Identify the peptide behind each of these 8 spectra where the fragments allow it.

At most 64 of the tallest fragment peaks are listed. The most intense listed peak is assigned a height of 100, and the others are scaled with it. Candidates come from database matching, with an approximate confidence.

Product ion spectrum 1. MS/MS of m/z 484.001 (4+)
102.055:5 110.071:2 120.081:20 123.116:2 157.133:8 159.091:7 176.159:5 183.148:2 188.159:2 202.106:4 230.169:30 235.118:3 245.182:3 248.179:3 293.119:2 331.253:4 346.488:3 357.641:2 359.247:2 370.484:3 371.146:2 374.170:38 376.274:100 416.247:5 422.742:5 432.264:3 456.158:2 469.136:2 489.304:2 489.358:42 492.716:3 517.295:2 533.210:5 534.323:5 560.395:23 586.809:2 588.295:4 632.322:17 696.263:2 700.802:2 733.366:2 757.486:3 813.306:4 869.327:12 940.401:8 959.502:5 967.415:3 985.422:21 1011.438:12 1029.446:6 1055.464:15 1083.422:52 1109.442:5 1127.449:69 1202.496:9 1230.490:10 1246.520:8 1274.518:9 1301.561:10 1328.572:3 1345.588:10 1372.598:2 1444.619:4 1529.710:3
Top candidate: [TMT6plex]-WTDENVDFVALK[TMT6plex] with a calcium ion in place of two protons (+37.947 Da); the site is not settled
Conf.: 90%
Protein's organism: Nematostella vectensis
Observed mass: 1931.975 Da
Identified fragments:
102.055:5 [immonium E] 110.071:2 [?] 120.081:20 [immonium F] 123.116:2 [?] 157.133:8 [?] 159.091:7 [immonium W] 176.159:5 [?] 183.148:2 [?] 188.159:2 [?] 202.106:4 [?] 230.169:30 [tag ion] 235.118:3 [?] 245.182:3 [y2²⁺] 248.179:3 [?] 293.119:2 [?] 331.253:4 [?] 346.488:3 [?] 357.641:2 [?] 359.247:2 [y1-NH3] 370.484:3 [?] 371.146:2 [?] 374.170:38 [?] 376.274:100 [y1] 416.247:5 [b1] 422.742:5 [?] 432.264:3 [?] 456.158:2 [?] 469.136:2 [?] 489.304:2 [a2] 489.358:42 [y2] 492.716:3 [?] 517.295:2 [b2] 533.210:5 [?] 534.323:5 [?] 560.395:23 [y3] 586.809:2 [y8²⁺] 588.295:4 [?] 632.322:17 [b3] 696.263:2 [?] 700.802:2 [?] 733.366:2 [?] 757.486:3 [?] 813.306:4 [?] 869.327:12 [?] 940.401:8 [?] 959.502:5 [y6] 967.415:3 [?] 985.422:21 [?] 1011.438:12 [?] 1029.446:6 [?] 1055.464:15 [?] 1083.422:52 [?] 1109.442:5 [b7-H2O] 1127.449:69 [b7] 1202.496:9 [?] 1230.490:10 [?] 1246.520:8 [a8] 1274.518:9 [b8] 1301.561:10 [?] 1328.572:3 [?] 1345.588:10 [?] 1372.598:2 [?] 1444.619:4 [b10] 1529.710:3 [?]

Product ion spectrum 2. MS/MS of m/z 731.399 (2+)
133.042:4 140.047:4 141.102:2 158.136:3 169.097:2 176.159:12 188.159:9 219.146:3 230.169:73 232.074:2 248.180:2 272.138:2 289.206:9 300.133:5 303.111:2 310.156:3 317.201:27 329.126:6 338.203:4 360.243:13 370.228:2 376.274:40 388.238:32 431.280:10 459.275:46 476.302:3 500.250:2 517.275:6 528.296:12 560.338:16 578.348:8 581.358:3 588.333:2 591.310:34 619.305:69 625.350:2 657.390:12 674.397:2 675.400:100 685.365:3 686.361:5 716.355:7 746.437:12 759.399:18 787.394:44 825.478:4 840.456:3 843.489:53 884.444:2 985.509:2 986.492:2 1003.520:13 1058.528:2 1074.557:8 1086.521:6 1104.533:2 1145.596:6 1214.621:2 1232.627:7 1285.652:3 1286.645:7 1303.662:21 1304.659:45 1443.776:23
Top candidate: [TMT6plex]-SAAC[Carbamidomethyl]PAPW[Oxidation]K[TMT6plex]
Conf.: 90%
PTMs: a TMT 6/10/11-plex tag on the N-terminus, carbamidomethylation on C4, oxidation on W8 and a TMT 6/10/11-plex tag on K9
Chemical formula: C60[13C]8H106N14[15N]2O17S
Theoretical neutral mass: 1460.7852 Da
Intensity explained: 77%
Backbone bonds with an ion: 8 of 8
Protein's organism: Nematostella vectensis
Observed mass: 1460.783 Da
Order not shown by the fragments: none
Identified fragments:
133.042:4 [immonium C(cam)] 140.047:4 [?] 141.102:2 [int PA-CO] 158.136:3 [?] 169.097:2 [int PA] 176.159:12 [?] 188.159:9 [?] 219.146:3 [?] 230.169:73 [tag ion] 232.074:2 [int AC[Carbamidomethyl]] 248.180:2 [?] 272.138:2 [int PW[Oxidation]-CO] 289.206:9 [a1] 300.133:5 [int PW[Oxidation]] 303.111:2 [int AAC[Carbamidomethyl]] 310.156:3 [?] 317.201:27 [b1] 329.126:6 [int AC[Carbamidomethyl]P] 338.203:4 [?] 360.243:13 [a2] 370.228:2 [b2-H2O] 376.274:40 [y1] 388.238:32 [b2] 431.280:10 [a3] 459.275:46 [b3] 476.302:3 [?] 500.250:2 [?] 517.275:6 [?] 528.296:12 [?] 560.338:16 [y2-H2O] 578.348:8 [y2] 581.358:3 [?] 588.333:2 [?] 591.310:34 [a4] 619.305:69 [b4] 625.350:2 [?] 657.390:12 [y3-H2O] 674.397:2 [?] 675.400:100 [y3] 685.365:3 [?] 686.361:5 [?] 716.355:7 [b5] 746.437:12 [y4] 759.399:18 [a6] 787.394:44 [b6] 825.478:4 [?] 840.456:3 [?] 843.489:53 [y5] 884.444:2 [b7] 985.509:2 [?] 986.492:2 [y6-NH3] 1003.520:13 [y6] 1058.528:2 [a8] 1074.557:8 [y7] 1086.521:6 [b8] 1104.533:2 [?] 1145.596:6 [y8] 1214.621:2 [?] 1232.627:7 [?] 1285.652:3 [?] 1286.645:7 [?] 1303.662:21 [?] 1304.659:45 [?] 1443.776:23 [?]

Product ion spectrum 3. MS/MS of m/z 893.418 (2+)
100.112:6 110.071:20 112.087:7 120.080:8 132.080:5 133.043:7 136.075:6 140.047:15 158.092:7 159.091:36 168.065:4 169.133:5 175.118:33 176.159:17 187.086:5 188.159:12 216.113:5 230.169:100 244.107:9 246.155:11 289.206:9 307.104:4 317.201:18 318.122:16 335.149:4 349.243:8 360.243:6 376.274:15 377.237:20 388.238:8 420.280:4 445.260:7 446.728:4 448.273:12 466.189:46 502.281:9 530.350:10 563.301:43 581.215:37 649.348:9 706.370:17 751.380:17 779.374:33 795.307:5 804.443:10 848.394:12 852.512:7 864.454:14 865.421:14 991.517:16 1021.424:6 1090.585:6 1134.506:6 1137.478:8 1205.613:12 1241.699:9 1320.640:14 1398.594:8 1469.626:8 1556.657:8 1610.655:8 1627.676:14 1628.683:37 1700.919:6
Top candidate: [TMT6plex]-SAGGFGWVVDDMC[Carbamidomethyl]R
Conf.: 99%
PTMs: a TMT 6/10/11-plex tag on the N-terminus and carbamidomethylation on C13
Chemical formula: C74[13C]4H117N20[15N]O23S2
Theoretical neutral mass: 1784.8177 Da
Intensity explained: 51%
Backbone bonds with an ion: 12 of 13
Protein's organism: Nematostella vectensis
Observed mass: 1784.821 Da
Specificity: one end was not made by the enzyme
Order not shown by the fragments: W7-V8
Identified fragments:
100.112:6 [?] 110.071:20 [?] 112.087:7 [immonium R-NH3] 120.080:8 [immonium F] 132.080:5 [?] 133.043:7 [immonium C(cam)] 136.075:6 [?] 140.047:15 [?] 158.092:7 [y1-NH3] 159.091:36 [immonium W] 168.065:4 [?] 169.133:5 [?] 175.118:33 [y1] 176.159:17 [?] 187.086:5 [?] 188.159:12 [?] 216.113:5 [?] 230.169:100 [tag ion] 244.107:9 [?] 246.155:11 [?] 289.206:9 [a1] 307.104:4 [?] 317.201:18 [b1] 318.122:16 [y2-NH3] 335.149:4 [y2] 349.243:8 [?] 360.243:6 [a2] 376.274:15 [?] 377.237:20 [?] 388.238:8 [b2] 420.280:4 [?] 445.260:7 [b3] 446.728:4 [?] 448.273:12 [?] 466.189:46 [y3] 502.281:9 [b4] 530.350:10 [?] 563.301:43 [?] 581.215:37 [y4] 649.348:9 [b5] 706.370:17 [b6] 751.380:17 [?] 779.374:33 [?] 795.307:5 [y6] 804.443:10 [?] 848.394:12 [?] 852.512:7 [?] 864.454:14 [?] 865.421:14 [?] 991.517:16 [b8] 1021.424:6 [?] 1090.585:6 [b9] 1134.506:6 [?] 1137.478:8 [y9] 1205.613:12 [b10] 1241.699:9 [?] 1320.640:14 [b11] 1398.594:8 [y12] 1469.626:8 [y13] 1556.657:8 [?] 1610.655:8 [?] 1627.676:14 [?] 1628.683:37 [?] 1700.919:6 [?]

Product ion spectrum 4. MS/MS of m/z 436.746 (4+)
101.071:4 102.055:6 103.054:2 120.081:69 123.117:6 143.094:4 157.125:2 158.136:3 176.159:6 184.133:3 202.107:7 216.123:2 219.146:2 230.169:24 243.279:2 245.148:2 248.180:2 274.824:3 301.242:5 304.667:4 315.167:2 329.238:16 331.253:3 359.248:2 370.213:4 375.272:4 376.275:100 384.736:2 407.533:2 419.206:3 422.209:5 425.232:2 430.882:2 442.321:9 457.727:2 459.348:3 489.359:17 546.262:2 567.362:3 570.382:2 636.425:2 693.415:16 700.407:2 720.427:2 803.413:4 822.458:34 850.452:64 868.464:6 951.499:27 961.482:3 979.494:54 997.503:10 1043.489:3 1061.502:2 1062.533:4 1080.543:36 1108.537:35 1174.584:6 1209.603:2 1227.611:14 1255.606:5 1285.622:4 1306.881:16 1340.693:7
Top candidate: [TMT6plex]-VLQLEEEFIK[TMT6plex] plus a calcium ion in place of two protons (+37.947 Da), site not determined
Conf.: 90%
Observed mass: 1742.955 Da
Identified fragments:
101.071:4 [immonium Q] 102.055:6 [immonium E] 103.054:2 [?] 120.081:69 [immonium F] 123.117:6 [?] 143.094:4 [?] 157.125:2 [?] 158.136:3 [?] 176.159:6 [?] 184.133:3 [?] 202.107:7 [?] 216.123:2 [?] 219.146:2 [?] 230.169:24 [tag ion] 243.279:2 [?] 245.148:2 [?] 248.180:2 [?] 274.824:3 [?] 301.242:5 [a1] 304.667:4 [?] 315.167:2 [?] 329.238:16 [b1] 331.253:3 [?] 359.248:2 [y1-NH3] 370.213:4 [?] 375.272:4 [?] 376.275:100 [y1] 384.736:2 [?] 407.533:2 [?] 419.206:3 [?] 422.209:5 [?] 425.232:2 [?] 430.882:2 [?] 442.321:9 [b2] 457.727:2 [?] 459.348:3 [?] 489.359:17 [y2] 546.262:2 [?] 567.362:3 [?] 570.382:2 [b3] 636.425:2 [y3] 693.415:16 [?] 700.407:2 [?] 720.427:2 [?] 803.413:4 [?] 822.458:34 [a5] 850.452:64 [b5] 868.464:6 [?] 951.499:27 [a6] 961.482:3 [b6-H2O] 979.494:54 [b6] 997.503:10 [?] 1043.489:3 [y6-H2O] 1061.502:2 [y6] 1062.533:4 [?] 1080.543:36 [a7] 1108.537:35 [b7] 1174.584:6 [y7] 1209.603:2 [?] 1227.611:14 [a8] 1255.606:5 [b8] 1285.622:4 [y8-NH3] 1306.881:16 [?] 1340.693:7 [?]

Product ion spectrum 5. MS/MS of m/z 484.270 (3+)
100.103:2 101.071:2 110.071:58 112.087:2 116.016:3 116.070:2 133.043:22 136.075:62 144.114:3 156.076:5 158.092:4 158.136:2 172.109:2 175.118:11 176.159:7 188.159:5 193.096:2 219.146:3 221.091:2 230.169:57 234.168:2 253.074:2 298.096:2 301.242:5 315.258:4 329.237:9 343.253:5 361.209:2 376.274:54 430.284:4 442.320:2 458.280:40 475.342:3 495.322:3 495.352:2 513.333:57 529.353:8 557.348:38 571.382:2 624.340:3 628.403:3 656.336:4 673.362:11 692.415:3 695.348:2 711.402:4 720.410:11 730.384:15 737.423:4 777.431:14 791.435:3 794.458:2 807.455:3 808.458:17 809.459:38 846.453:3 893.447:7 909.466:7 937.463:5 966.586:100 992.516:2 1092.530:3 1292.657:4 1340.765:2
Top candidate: [TMT6plex]-VEVYGC[Carbamidomethyl]HK[TMT6plex] at M+1
Conf.: 99%
PTMs: a TMT 6/10/11-plex tag on the N-terminus, carbamidomethylation on C6 and a TMT 6/10/11-plex tag on K8
Chemical formula: C59[13C]8H106N14[15N]2O17S
Theoretical neutral mass: 1448.7852 Da
Intensity explained: 65%
Backbone bonds with an ion: 7 of 7
Protein's organism: Nematostella vectensis
Observed mass: 1449.788 Da (M+1 peak)
Order not shown by the fragments: none
Identified fragments:
100.103:2 [?] 101.071:2 [?] 110.071:58 [immonium H] 112.087:2 [?] 116.016:3 [?] 116.070:2 [?] 133.043:22 [immonium C(cam)] 136.075:62 [immonium Y] 144.114:3 [?] 156.076:5 [?] 158.092:4 [?] 158.136:2 [?] 172.109:2 [?] 175.118:11 [?] 176.159:7 [?] 188.159:5 [?] 193.096:2 [int YG-CO] 219.146:3 [?] 221.091:2 [int YG] 230.169:57 [tag ion] 234.168:2 [?] 253.074:2 [?] 298.096:2 [int C[Carbamidomethyl]H] 301.242:5 [a1] 315.258:4 [?] 329.237:9 [b1] 343.253:5 [?] 361.209:2 [?] 376.274:54 [y1] 430.284:4 [a2] 442.320:2 [?] 458.280:40 [b2] 475.342:3 [?] 495.322:3 [y2-H2O] 495.352:2 [?] 513.333:57 [y2] 529.353:8 [a3] 557.348:38 [b3] 571.382:2 [?] 624.340:3 [?] 628.403:3 [?] 656.336:4 [y3-NH3] 673.362:11 [y3] 692.415:3 [a4] 695.348:2 [?] 711.402:4 [?] 720.410:11 [b4] 730.384:15 [y4] 737.423:4 [?] 777.431:14 [b5] 791.435:3 [?] 794.458:2 [?] 807.455:3 [?] 808.458:17 [?] 809.459:38 [?] 846.453:3 [?] 893.447:7 [y5] 909.466:7 [a6] 937.463:5 [b6] 966.586:100 [?] 992.516:2 [y6] 1092.530:3 [?] 1292.657:4 [?] 1340.765:2 [?]

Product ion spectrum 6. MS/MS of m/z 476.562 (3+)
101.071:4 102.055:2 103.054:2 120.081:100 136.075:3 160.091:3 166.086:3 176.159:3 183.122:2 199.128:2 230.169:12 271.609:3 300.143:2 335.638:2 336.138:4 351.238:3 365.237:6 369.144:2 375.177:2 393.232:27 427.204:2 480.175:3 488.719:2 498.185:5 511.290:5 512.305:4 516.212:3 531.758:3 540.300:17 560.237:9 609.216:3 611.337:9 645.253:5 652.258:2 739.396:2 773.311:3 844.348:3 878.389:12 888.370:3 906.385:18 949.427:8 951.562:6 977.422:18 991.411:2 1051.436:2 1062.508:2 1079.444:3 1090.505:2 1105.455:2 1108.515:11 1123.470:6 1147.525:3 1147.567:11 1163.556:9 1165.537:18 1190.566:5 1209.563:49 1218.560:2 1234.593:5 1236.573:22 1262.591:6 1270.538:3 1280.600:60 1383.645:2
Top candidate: [TMT6plex]-YFAQEALTAF with a calcium ion in place of two protons (+37.947 Da) (unlocalised)
Conf.: 90%
Protein's organism: Nematostella vectensis
Observed mass: 1426.664 Da
Identified fragments:
101.071:4 [immonium Q] 102.055:2 [?] 103.054:2 [?] 120.081:100 [immonium F] 136.075:3 [immonium Y] 160.091:3 [?] 166.086:3 [y1] 176.159:3 [?] 183.122:2 [?] 199.128:2 [?] 230.169:12 [tag ion] 271.609:3 [?] 300.143:2 [?] 335.638:2 [?] 336.138:4 [?] 351.238:3 [?] 365.237:6 [a1] 369.144:2 [?] 375.177:2 [?] 393.232:27 [b1] 427.204:2 [?] 480.175:3 [int QE[Cation:Ca]AL] 488.719:2 [?] 498.185:5 [?] 511.290:5 [?] 512.305:4 [a2] 516.212:3 [?] 531.758:3 [?] 540.300:17 [b2] 560.237:9 [?] 609.216:3 [?] 611.337:9 [b3] 645.253:5 [?] 652.258:2 [?] 739.396:2 [b4] 773.311:3 [?] 844.348:3 [?] 878.389:12 [a5] 888.370:3 [y8] 906.385:18 [b5] 949.427:8 [a6] 951.562:6 [?] 977.422:18 [b6] 991.411:2 [?] 1051.436:2 [?] 1062.508:2 [a7] 1079.444:3 [?] 1090.505:2 [b7] 1105.455:2 [?] 1108.515:11 [?] 1123.470:6 [?] 1147.525:3 [?] 1147.567:11 [?] 1163.556:9 [?] 1165.537:18 [?] 1190.566:5 [?] 1209.563:49 [?] 1218.560:2 [?] 1234.593:5 [a9] 1236.573:22 [?] 1262.591:6 [b9] 1270.538:3 [?] 1280.600:60 [?] 1383.645:2 [?]

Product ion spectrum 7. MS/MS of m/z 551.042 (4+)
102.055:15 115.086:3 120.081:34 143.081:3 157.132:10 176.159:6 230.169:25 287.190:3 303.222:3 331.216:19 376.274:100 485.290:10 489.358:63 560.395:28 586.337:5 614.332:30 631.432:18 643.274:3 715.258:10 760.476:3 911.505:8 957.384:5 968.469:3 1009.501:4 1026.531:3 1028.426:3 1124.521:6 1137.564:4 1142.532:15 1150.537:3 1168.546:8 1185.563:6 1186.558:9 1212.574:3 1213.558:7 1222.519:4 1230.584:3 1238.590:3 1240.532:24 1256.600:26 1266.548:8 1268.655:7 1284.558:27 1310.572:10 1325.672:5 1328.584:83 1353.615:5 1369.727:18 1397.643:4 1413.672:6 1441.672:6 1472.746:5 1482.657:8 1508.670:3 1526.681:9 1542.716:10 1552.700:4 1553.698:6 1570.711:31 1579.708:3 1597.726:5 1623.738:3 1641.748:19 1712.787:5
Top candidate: [TMT6plex]-TPGEAFTLEDIEAALK[TMT6plex] and a potassium ion in place of a proton (+37.956 Da), position not fixed by the fragments
Conf.: 90%
Protein's organism: Nematostella vectensis
Observed mass: 2200.139 Da
Identified fragments:
102.055:15 [immonium E] 115.086:3 [int AA-CO] 120.081:34 [immonium F] 143.081:3 [int AA] 157.132:10 [?] 176.159:6 [?] 230.169:25 [tag ion] 287.190:3 [?] 303.222:3 [a1] 331.216:19 [b1] 376.274:100 [y1] 485.290:10 [b3] 489.358:63 [y2] 560.395:28 [y3] 586.337:5 [a4] 614.332:30 [b4] 631.432:18 [y4] 643.274:3 [?] 715.258:10 [?] 760.476:3 [y5] 911.505:8 [?] 957.384:5 [?] 968.469:3 [?] 1009.501:4 [?] 1026.531:3 [?] 1028.426:3 [?] 1124.521:6 [?] 1137.564:4 [y8-H2O] 1142.532:15 [?] 1150.537:3 [?] 1168.546:8 [?] 1185.563:6 [a9] 1186.558:9 [?] 1212.574:3 [?] 1213.558:7 [b9] 1222.519:4 [?] 1230.584:3 [?] 1238.590:3 [?] 1240.532:24 [?] 1256.600:26 [?] 1266.548:8 [?] 1268.655:7 [y9] 1284.558:27 [?] 1310.572:10 [b10-H2O] 1325.672:5 [?] 1328.584:83 [b10] 1353.615:5 [?] 1369.727:18 [y10] 1397.643:4 [?] 1413.672:6 [a11] 1441.672:6 [b11] 1472.746:5 [?] 1482.657:8 [?] 1508.670:3 [?] 1526.681:9 [?] 1542.716:10 [a12] 1552.700:4 [b12-H2O] 1553.698:6 [b12-H2O+i] 1570.711:31 [b12] 1579.708:3 [?] 1597.726:5 [?] 1623.738:3 [b13-H2O] 1641.748:19 [b13] 1712.787:5 [b14]

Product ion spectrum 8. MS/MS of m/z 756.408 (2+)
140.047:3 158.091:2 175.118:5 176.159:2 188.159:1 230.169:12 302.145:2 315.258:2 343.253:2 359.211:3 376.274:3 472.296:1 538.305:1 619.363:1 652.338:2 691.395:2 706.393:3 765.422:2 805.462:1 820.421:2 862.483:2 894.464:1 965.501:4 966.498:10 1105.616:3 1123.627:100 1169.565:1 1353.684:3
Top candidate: [TMT6plex]-ISSSTDWEK[TMT6plex] at M+1
Conf.: 30%
Runners-up: [TMT6plex]-YVC[Carbamidomethyl]APGNGSK[TMT6plex] at M+1, probability 5%
More than one sequence is compatible with the scan.
Observed mass: 1510.801 Da (M+1 peak)
Identified fragments (top candidate):
140.047:3 [?] 158.091:2 [?] 175.118:5 [?] 176.159:2 [?] 188.159:1 [?] 230.169:12 [tag ion] 302.145:2 [?] 315.258:2 [a1] 343.253:2 [b1] 359.211:3 [?] 376.274:3 [y1] 472.296:1 [?] 538.305:1 [?] 619.363:1 [?] 652.338:2 [?] 691.395:2 [y3] 706.393:3 [?] 765.422:2 [?] 805.462:1 [?] 820.421:2 [b6] 862.483:2 [?] 894.464:1 [?] 965.501:4 [?] 966.498:10 [?] 1105.616:3 [?] 1123.627:100 [?] 1169.565:1 [?] 1353.684:3 [?]

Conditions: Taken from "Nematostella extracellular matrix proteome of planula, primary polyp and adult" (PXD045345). The sample originates from Nematostella vectensis. enzyme=trypsin. Spectrometer: Q Exactive.